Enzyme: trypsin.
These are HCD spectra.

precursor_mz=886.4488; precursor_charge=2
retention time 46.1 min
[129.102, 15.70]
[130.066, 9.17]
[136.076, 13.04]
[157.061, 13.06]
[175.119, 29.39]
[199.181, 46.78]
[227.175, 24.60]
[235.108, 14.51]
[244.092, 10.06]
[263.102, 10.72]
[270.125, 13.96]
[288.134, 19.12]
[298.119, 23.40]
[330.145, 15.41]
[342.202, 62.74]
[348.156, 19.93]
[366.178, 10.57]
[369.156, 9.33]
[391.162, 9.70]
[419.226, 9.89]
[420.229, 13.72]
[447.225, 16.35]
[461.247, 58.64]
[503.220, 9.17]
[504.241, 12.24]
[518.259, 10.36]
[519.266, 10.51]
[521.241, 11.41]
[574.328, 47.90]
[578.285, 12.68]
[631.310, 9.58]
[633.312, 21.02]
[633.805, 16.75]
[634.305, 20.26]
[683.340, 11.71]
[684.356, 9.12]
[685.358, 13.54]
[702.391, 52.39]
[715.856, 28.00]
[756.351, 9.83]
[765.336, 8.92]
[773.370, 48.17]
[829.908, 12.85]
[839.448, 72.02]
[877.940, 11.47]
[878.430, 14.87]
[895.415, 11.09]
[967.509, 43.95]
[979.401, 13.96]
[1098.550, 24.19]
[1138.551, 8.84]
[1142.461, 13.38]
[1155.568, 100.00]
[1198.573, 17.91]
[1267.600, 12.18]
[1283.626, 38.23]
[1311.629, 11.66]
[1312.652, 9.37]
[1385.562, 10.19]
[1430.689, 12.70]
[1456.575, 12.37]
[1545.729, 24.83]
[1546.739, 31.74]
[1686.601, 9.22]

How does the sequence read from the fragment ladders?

Charge 2+ and m/z 886.4488 put the neutral mass of the precursor at 1770.883 Da.

y ladder, read from the C-terminal end, beginning with water plus a proton (19.018):
y1 175.119: +156.101 = R
y? 461.247: +286.128 = a gap, not read here
y? 574.328: +113.081 = L/I
y? 702.391: +128.063 = Q
y? 839.448: +137.057 = H
y? 967.509: +128.061 = Q
y? 1098.550: +131.041 = M
y? 1155.568: +57.018 = G
y? 1283.626: +128.058 = Q
y? 1430.689: +147.063 = F
y? 1545.729: +115.040 = D
Between the last y ion and the whole peptide (MH+): 226.16 = perhaps L/I + L/I

Starting from a proton (1.007), the b series reads from the N-terminus:
b2 227.175: +226.168 = perhaps L/I + L/I
b3 342.202: +115.027 = D
b? 1198.573: +856.371 = a gap, not read here

Sequence with mass gaps: (226.168 Da)DFQGMQHQL(286.128 Da)R. L = Leu or Ile.

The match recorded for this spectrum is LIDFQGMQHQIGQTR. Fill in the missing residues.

The gap of 226.168 is LI, calculated 226.168.
The gap of 286.128 is GQT, calculated 286.128.
The whole peptide comes to 1770.884 Da, against 1770.883 measured.

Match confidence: 0.99
Peak labels: 175.119 y1, 461.247 y4, 574.328 y5, 702.391 y6, 839.448 y7, 420.229 y7²⁺, 967.509 y8, 1098.550 y9, 1155.568 y10, 578.285 y10²⁺, 1283.626 y11, 1430.689 y12, 715.856 y12²⁺, 1545.729 y13, 773.370 y13²⁺, 829.908 y14²⁺, 227.175 b2, 342.202 b3, 1198.573 b10, 685.358 y6-NH3, 1138.551 y10-NH3, 633.312 y11-H2O²⁺, 633.805 y11-NH3²⁺, 199.181 a2, 877.940 precursor-NH3²⁺, 235.108 int. DF-CO, 263.102 int. DF, 391.162 int. DFQ, 504.241 int. IDFQ, 634.305 y11-NH3²⁺ M+1, 1546.739 y13 M+1